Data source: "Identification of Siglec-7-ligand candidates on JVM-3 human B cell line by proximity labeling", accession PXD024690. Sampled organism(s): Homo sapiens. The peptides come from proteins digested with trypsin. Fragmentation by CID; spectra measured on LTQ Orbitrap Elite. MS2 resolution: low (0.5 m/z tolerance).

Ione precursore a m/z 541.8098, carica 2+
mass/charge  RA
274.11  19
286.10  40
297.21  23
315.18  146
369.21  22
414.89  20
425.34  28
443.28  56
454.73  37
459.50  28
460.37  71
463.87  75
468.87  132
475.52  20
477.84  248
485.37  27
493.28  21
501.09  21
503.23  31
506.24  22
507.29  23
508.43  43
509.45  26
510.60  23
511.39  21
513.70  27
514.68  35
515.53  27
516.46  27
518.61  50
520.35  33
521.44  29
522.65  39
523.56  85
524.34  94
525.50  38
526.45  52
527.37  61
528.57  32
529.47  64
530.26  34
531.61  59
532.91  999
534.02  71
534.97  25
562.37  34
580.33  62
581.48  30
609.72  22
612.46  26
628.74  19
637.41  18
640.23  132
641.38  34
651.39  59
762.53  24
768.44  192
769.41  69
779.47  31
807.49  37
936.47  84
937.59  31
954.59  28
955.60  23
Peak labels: none made
Interpretation: no confident match
Observed mass: 1081.605 Da